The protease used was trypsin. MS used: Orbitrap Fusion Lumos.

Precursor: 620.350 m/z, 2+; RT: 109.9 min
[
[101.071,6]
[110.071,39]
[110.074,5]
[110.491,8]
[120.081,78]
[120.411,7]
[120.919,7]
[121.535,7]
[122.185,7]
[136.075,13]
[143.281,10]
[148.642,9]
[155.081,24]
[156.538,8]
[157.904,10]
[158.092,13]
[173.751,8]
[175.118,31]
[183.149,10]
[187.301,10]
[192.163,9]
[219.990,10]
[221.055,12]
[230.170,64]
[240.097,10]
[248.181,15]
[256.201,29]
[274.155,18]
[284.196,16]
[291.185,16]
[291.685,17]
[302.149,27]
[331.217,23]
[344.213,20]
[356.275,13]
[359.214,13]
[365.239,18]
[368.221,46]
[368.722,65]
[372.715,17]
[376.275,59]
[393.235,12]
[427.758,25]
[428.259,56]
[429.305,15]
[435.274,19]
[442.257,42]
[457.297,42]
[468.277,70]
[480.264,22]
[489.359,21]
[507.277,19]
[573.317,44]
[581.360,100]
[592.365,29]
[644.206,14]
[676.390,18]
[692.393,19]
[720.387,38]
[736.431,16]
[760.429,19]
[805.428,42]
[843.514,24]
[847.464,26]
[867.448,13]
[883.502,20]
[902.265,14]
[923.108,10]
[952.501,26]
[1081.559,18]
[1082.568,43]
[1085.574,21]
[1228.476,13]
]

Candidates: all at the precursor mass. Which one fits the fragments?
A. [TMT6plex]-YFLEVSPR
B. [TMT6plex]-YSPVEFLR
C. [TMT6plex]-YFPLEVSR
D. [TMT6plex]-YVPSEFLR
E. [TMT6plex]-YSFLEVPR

Option B.

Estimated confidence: 99%
Matched peaks: immonium F 120.081, immonium Y 136.075, y1-NH3 158.092, y1 175.118, intact tag 230.170, a1 365.239, b1 393.235, y3 435.274, b2 480.264, b4 676.390, y6 760.429, b5 805.428, y7 847.464, b6 952.501